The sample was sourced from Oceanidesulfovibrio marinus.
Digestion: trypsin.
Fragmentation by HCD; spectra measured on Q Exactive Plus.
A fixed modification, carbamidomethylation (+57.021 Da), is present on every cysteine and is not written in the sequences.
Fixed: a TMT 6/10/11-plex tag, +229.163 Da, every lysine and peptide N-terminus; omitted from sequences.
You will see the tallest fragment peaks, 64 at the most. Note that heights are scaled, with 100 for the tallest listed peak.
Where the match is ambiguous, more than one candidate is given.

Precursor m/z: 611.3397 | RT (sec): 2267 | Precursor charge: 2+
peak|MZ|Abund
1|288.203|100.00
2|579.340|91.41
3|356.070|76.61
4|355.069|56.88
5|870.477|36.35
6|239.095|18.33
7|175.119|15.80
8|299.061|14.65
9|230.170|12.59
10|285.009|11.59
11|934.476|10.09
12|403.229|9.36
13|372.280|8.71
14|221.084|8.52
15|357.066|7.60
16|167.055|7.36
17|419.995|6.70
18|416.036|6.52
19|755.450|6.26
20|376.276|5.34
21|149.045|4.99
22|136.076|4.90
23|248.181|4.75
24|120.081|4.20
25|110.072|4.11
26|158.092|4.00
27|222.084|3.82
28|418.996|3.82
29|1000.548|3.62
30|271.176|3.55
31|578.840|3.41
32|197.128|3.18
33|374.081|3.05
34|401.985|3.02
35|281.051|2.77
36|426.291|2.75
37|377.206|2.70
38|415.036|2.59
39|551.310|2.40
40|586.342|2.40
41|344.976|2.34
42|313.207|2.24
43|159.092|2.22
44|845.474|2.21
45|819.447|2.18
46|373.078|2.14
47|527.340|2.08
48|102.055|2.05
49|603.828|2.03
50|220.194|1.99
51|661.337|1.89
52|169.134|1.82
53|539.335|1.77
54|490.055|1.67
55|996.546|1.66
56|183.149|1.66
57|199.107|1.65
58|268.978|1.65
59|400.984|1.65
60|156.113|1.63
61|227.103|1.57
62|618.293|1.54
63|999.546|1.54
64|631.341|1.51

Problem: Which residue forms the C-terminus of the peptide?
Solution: Arginine (R).

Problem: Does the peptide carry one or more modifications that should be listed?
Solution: Yes, it bears oxidation on M1.

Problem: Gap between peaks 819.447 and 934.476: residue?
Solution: Between the peaks lies a gap of 115.029, matching aspartate (D), for which the residue mass is 115.027.

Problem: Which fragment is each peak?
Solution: {"y1": 175.119, "y2": 288.203, "y3": 403.229, "y5": 631.341, "y7": 845.474, "b1": 377.206, "b5": 819.447, "b6": 934.476, "y1-NH3": 158.092, "y2-NH3": 271.176, "b2-CH4SO": 426.291, "b3-CH4SO": 527.340, "b5-CH4SO": 755.450, "b6-CH4SO": 870.477, "p-CH4SO++": 579.340, "tag ion": 230.170}

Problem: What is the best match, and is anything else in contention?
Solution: M(ox)ITLDDLR
Assignment confidence: 0.99

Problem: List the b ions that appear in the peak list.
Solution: b1, b5 and b6.

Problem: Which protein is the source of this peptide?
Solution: Cyclic nucleotide-binding domain-containing protein (E8L03_01095, A0ABX6NDD5), residues 1 to 8 (not unique: other genes encoding it, 1).

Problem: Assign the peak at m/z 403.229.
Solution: m/z 403.229 is labelled y3, which refers to the last 3 residues (DLR), charge 1+.